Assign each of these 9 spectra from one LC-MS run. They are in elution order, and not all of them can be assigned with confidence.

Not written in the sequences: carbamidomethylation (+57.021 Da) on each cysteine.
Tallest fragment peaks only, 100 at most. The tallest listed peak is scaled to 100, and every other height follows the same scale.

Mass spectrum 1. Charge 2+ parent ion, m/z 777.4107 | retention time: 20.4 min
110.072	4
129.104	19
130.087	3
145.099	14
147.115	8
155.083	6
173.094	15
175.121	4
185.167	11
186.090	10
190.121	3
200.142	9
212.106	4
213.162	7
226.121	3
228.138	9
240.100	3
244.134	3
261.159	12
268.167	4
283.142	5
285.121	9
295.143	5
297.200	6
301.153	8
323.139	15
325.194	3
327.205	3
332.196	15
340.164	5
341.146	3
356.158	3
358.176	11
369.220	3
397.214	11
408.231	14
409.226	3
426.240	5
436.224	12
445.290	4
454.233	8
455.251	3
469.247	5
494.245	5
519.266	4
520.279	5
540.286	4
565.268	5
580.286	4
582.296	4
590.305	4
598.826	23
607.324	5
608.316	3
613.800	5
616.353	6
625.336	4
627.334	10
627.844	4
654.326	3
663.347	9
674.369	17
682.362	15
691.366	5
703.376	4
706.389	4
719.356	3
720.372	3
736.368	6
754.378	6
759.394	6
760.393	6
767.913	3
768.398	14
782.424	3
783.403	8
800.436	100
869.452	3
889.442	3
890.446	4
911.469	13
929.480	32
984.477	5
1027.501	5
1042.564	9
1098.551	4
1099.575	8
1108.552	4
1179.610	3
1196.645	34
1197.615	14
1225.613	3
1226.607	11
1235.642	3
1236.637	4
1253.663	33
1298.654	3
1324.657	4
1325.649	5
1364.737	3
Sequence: TAQGPGLEPSGNIANK
Certainty: 0.99
Precursor neutral mass: 1552.807 Da
Residues the ladder does not order: T1-A2, G11-I13
Interpreted peaks: {"129.104": "y1-H2O", "130.087": "y1-NH3", "145.099": "a2", "147.115": "y1", "155.083": "b2-H2O", "173.094": "b2", "186.090": "int(QG)", "200.142": "int(NI-CO)", "212.106": "int(GPG)", "228.138": "int(NI)", "244.134": "y2-NH3", "261.159": "y2", "268.167": "int(PGL)", "283.142": "b3-H2O", "301.153": "b3", "332.196": "y3", "340.164": "b4-H2O", "341.146": "b4-NH3", "356.158": "int(PSGN)", "358.176": "b4", "397.214": "int(PGLE)", "469.247": "int(PSGNI)", "494.245": "b6-H2O", "540.286": "int(PSGNIA)", "590.305": "y12-NH3²⁺", "598.826": "y12²⁺", "607.324": "b7-H2O", "608.316": "b7-NH3", "616.353": "y6", "625.336": "b7", "627.334": "y13²⁺", "682.362": "y14-H2O²⁺", "691.366": "y14²⁺", "703.376": "y7", "736.368": "b8-H2O", "754.378": "b8", "768.398": "p-H2O²⁺", "782.424": "y8-H2O", "783.403": "y8-NH3", "800.436": "y8", "911.469": "y9-H2O", "929.480": "y9", "1042.564": "y10", "1099.575": "y11", "1179.610": "y12-NH3", "1196.645": "y12", "1235.642": "y13-H2O", "1236.637": "y13-NH3", "1253.663": "y13"}

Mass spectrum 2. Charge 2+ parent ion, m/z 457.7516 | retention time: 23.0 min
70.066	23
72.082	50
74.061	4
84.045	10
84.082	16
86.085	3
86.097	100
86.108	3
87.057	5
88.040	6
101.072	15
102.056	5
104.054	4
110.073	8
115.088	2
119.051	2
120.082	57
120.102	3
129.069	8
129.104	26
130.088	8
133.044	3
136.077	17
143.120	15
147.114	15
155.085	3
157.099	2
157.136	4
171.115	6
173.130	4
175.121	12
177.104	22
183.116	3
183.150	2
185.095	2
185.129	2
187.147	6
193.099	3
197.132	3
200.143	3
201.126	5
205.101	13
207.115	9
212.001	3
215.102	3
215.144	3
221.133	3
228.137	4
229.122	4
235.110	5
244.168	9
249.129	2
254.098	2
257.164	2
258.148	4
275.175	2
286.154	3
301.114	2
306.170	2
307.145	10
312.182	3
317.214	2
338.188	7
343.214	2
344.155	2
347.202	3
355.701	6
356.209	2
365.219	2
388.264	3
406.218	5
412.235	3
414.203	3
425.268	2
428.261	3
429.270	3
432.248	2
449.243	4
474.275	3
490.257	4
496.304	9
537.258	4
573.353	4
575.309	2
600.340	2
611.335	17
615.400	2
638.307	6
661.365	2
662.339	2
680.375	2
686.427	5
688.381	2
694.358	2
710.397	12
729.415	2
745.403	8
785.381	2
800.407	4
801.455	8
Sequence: GFVDALHR
Certainty: 0.75
Precursor neutral mass: 913.489 Da
Interpreted peaks: {"72.082": "imm(V)", "86.097": "imm(L/I)", "88.040": "imm(D)", "110.073": "imm(H)", "120.082": "imm(F)", "157.136": "int(AL-CO)", "175.121": "y1", "177.104": "a2", "185.129": "int(AL)", "205.101": "b2", "286.154": "b3-H2O", "306.170": "y5²⁺", "312.182": "y2", "355.701": "y6²⁺", "425.268": "y3", "449.243": "p-NH3²⁺", "496.304": "y4", "611.335": "y5", "710.397": "y6"}

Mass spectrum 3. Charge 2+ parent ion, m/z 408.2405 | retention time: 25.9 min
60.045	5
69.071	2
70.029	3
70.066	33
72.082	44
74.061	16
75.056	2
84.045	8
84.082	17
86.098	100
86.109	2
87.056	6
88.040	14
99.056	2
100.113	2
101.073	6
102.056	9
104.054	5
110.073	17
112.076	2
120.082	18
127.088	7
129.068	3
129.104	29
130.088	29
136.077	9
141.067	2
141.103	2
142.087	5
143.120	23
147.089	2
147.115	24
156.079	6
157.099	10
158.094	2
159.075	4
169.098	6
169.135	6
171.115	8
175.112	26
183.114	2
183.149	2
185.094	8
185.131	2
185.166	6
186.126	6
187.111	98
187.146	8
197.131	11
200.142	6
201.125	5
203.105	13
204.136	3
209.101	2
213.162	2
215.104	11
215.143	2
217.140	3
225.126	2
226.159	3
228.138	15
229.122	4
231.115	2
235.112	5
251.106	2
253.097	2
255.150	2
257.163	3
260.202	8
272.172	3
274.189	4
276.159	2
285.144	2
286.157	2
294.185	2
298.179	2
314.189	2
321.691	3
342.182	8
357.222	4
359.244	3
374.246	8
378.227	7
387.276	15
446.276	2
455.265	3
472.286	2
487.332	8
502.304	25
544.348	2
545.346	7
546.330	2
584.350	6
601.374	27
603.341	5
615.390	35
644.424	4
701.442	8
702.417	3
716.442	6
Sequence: DVNLNLK
Certainty: 0.98
Precursor neutral mass: 814.466 Da
Residues the ladder does not order: D1-V2
Interpreted peaks: {"72.082": "imm(V)", "84.082": "imm(K-NH3)", "86.098": "imm(L/I)", "87.056": "imm(N)", "88.040": "a1", "129.104": "y1-H2O", "130.088": "y1-NH3", "147.115": "y1", "187.111": "a2", "215.104": "b2", "260.202": "y2", "342.182": "int(NLN)", "357.222": "y3-NH3", "374.246": "y3", "455.265": "int(NLNL)", "487.332": "y4", "584.350": "y5-NH3", "601.374": "y5"}

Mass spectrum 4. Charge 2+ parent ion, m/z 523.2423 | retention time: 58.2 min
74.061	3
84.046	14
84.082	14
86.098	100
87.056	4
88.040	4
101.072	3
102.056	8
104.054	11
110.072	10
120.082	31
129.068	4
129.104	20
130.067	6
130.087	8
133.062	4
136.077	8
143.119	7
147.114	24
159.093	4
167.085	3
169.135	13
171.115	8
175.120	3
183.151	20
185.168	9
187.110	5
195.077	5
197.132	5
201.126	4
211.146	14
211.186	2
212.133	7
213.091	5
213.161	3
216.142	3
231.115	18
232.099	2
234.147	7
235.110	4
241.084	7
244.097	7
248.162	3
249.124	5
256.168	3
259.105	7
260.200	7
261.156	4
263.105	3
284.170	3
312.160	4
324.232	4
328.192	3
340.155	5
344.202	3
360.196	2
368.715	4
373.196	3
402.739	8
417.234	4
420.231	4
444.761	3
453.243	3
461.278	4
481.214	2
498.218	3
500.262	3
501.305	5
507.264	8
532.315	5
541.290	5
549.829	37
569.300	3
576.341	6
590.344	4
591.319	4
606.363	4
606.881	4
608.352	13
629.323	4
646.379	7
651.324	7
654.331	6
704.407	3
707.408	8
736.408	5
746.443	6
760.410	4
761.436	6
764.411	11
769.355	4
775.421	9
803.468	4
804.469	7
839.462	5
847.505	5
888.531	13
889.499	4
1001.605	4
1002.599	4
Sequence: EFDFSWSK
Certainty: 0.95
Precursor neutral mass: 1044.470 Da
Residues the ladder does not order: E1-F2
Interpreted peaks: {"84.046": "imm(E-H2O)", "84.082": "imm(K-NH3)", "88.040": "imm(D)", "102.056": "a1", "120.082": "imm(F)", "129.104": "y1-H2O", "130.087": "y1-NH3", "147.114": "y1", "159.093": "imm(W)", "234.147": "y2", "249.124": "a2", "259.105": "b2-H2O", "420.231": "y3", "507.264": "y4", "654.331": "y5", "769.355": "y6"}

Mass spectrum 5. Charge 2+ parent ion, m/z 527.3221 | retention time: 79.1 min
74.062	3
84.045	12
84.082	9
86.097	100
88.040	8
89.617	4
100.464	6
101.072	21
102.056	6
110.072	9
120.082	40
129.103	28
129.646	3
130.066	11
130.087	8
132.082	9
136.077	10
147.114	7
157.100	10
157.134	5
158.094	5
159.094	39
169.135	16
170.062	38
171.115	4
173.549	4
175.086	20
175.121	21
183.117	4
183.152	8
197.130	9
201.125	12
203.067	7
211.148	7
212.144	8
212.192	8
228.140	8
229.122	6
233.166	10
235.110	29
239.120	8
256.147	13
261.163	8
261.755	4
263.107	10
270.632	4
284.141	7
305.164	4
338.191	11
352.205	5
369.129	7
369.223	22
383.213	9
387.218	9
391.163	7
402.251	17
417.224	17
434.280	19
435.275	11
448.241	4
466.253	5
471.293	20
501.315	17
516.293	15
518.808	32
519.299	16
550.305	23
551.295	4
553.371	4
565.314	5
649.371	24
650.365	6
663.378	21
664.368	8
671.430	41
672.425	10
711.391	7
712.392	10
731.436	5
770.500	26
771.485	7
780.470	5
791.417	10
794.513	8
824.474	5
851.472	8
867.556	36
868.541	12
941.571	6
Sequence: WPVGLVGGLR
Certainty: 0.99
Precursor neutral mass: 1052.630 Da
Residues the ladder does not order: G4-L5, G7-L9
Interpreted peaks: {"86.097": "imm(L/I)", "158.094": "y1-NH3", "159.094": "imm(W)", "175.121": "y1", "256.147": "a2", "284.141": "b2", "383.213": "b3", "402.251": "y4", "434.280": "y9²⁺", "501.315": "y5", "518.808": "p-NH3²⁺", "671.430": "y7", "770.500": "y8", "867.556": "y9"}

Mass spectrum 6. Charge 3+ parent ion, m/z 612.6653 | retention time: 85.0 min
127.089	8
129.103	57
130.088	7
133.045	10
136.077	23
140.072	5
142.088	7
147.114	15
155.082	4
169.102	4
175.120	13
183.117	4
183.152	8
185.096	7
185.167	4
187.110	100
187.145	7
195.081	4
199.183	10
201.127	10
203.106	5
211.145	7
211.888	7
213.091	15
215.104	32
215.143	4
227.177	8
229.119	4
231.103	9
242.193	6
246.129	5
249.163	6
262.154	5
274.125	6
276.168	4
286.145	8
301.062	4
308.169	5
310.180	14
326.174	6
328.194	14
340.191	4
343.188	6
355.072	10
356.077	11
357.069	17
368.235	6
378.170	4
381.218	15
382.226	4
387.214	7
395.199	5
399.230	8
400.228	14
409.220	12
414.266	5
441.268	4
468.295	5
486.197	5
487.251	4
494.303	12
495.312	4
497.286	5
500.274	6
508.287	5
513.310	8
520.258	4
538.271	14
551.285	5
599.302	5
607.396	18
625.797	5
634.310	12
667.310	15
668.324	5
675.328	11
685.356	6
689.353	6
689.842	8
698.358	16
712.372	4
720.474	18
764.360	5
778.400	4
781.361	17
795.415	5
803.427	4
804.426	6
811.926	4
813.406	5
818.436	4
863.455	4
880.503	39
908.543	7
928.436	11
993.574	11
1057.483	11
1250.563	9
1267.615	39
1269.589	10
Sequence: GLIEDEWITIDKFTR
Certainty: 0.30
Precursor neutral mass: 1834.974 Da
Interpreted peaks: {"175.120": "y1", "276.168": "y2", "381.218": "y6-H2O²⁺", "497.286": "y8²⁺", "698.358": "b12-H2O²⁺", "712.372": "y11²⁺", "863.455": "y7-NH3", "880.503": "y7", "993.574": "y8", "1267.615": "b11-H2O"}

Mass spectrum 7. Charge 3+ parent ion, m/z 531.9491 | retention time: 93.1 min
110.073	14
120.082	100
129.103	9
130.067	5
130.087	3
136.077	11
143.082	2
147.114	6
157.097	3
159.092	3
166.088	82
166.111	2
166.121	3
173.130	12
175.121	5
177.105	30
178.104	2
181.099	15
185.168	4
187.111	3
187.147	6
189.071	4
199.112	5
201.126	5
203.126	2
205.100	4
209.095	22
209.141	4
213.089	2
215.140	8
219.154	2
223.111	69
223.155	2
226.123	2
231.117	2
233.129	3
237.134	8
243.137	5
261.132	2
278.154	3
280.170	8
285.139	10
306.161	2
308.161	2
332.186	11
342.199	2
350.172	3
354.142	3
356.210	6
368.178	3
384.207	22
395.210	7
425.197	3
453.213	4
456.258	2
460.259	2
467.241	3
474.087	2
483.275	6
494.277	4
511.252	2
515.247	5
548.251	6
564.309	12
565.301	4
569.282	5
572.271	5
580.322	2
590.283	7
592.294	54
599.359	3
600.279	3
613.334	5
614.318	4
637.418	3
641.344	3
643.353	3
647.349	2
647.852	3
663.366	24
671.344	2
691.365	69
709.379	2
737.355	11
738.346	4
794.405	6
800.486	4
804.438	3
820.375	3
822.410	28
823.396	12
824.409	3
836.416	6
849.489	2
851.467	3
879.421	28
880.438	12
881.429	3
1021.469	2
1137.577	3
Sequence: LETLGFLNHYQMK
Certainty: 0.25
Precursor neutral mass: 1592.825 Da
Interpreted peaks: {"110.073": "imm(H)", "120.082": "imm(F)", "129.103": "y1-H2O", "130.087": "y1-NH3", "136.077": "imm(Y)", "147.114": "y1", "215.140": "a2", "243.137": "b2", "261.132": "y2-NH3", "278.154": "y2", "285.139": "y4²⁺", "467.241": "y7²⁺", "569.282": "y4", "643.353": "b6-H2O", "820.375": "y6", "1137.577": "y9"}

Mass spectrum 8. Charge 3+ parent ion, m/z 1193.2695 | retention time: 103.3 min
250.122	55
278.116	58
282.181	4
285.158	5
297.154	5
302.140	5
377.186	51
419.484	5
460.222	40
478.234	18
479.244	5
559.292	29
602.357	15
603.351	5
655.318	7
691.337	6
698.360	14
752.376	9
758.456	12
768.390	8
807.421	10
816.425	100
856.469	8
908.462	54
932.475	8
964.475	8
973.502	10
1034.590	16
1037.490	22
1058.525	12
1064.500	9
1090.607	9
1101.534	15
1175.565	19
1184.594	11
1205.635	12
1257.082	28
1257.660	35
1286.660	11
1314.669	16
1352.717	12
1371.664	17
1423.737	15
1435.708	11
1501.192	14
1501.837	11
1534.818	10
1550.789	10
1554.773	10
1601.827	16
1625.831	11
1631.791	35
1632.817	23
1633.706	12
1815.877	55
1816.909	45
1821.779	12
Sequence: NYVTVMQNNPLTSGLEPSPPQ[Deamidated]CDYIRPSLTGK
Certainty: 0.80
Precursor neutral mass: 3576.787 Da
Interpreted peaks: {"250.122": "a2", "278.116": "b2", "377.186": "b3", "460.222": "b4-H2O", "478.234": "b4", "559.292": "b5-H2O", "602.357": "y6", "758.456": "y7", "768.390": "y13²⁺", "964.475": "y17-H2O²⁺", "1034.590": "y9", "1058.525": "y19²⁺", "1064.500": "b9", "1257.660": "y23²⁺", "1314.669": "y24²⁺", "1371.664": "y25²⁺", "1435.708": "y26²⁺", "1550.789": "y28²⁺", "1632.817": "b15", "1816.909": "y16"}

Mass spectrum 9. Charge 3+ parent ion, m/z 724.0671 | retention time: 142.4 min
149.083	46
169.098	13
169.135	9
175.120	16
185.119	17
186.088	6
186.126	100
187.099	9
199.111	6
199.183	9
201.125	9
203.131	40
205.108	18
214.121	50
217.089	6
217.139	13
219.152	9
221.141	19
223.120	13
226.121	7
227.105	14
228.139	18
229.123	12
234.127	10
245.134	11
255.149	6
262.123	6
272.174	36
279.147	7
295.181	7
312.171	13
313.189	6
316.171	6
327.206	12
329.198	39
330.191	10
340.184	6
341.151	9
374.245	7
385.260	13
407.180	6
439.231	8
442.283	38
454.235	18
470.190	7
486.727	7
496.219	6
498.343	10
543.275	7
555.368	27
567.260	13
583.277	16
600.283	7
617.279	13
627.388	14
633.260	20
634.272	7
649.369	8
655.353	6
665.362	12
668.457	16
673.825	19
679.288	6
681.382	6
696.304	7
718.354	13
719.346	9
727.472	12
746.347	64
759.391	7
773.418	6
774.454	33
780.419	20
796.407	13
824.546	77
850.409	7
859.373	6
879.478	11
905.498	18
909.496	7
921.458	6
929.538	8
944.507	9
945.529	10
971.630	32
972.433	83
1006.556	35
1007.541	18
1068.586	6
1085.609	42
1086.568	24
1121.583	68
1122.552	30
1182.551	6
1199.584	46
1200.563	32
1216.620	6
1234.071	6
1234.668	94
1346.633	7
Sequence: IPQDEYPEINFVGLLIGPR
Certainty: 0.99
Precursor neutral mass: 2169.179 Da
Residues the ladder does not order: I1-D4, P7-E8, I9-N10, V12-G13
Interpreted peaks: {"175.120": "y1", "255.149": "y2-NH3", "272.174": "y2", "312.171": "y3-NH3", "329.198": "y3", "341.151": "int(PQD)", "442.283": "y4", "454.235": "b4", "555.368": "y5", "583.277": "b5", "633.260": "int(PQDEY)", "668.457": "y6", "718.354": "a6", "746.347": "b6", "824.546": "y8", "971.630": "y9", "972.433": "b8", "1182.551": "b10-NH3", "1199.584": "b10", "1346.633": "b11"}

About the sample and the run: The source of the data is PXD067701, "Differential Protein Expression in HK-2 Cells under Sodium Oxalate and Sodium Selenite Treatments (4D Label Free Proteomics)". The sample analysed here came from Homo sapiens. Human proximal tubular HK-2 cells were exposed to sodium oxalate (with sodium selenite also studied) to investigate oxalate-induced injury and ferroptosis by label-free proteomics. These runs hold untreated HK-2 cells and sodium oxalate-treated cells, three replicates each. Sample conditions: strain: HK-2; material: cells. Cleavage enzyme: trypsin. For these measurements the instrument was Q Exactive and fragmentation was done by HCD.